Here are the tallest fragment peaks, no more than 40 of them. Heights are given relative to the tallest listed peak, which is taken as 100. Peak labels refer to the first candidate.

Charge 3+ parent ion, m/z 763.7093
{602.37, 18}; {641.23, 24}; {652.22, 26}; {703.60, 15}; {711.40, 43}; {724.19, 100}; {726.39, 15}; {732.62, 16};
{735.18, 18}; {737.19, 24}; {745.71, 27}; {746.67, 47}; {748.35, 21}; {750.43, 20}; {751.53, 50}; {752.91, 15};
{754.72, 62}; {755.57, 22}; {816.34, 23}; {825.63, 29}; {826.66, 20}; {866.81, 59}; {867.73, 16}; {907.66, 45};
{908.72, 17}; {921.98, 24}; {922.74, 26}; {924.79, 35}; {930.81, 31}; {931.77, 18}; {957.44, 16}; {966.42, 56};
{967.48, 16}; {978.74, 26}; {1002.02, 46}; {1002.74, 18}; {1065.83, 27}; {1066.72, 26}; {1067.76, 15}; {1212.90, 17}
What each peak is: y12++ (652.22), y14++ +GS (724.19), y16++ +IA (816.34), y17++ +T (866.81), y18++ +Q (930.81), y19++ +A (966.42), y21+++ +EA (711.40), b7-H2O (641.23)
Candidate: SAEAAQTIAGSGDVHSSLVDAFR (strong)
PTMs: none
Molecular formula: C96H153N29O36
Matched intensity: 31%
Backbone bonds with an ion: 7 of 22
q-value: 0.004
Residues the ladder does not order: S1-A2, E3-A4, I8-A9, G10-S11, G12-R23

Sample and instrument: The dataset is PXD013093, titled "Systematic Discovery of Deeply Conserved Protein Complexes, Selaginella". Sample organism: Selaginella moellendorffii. Experimental condition: run type: fraction series; material: green tissue; extract: native protein extract, size exclusion chromatography; fraction: SEC fraction 06. Protein cleavage by trypsin. Acquired on Orbitrap Fusion Lumos. The fragment scans are low resolution (about ±0.5 m/z).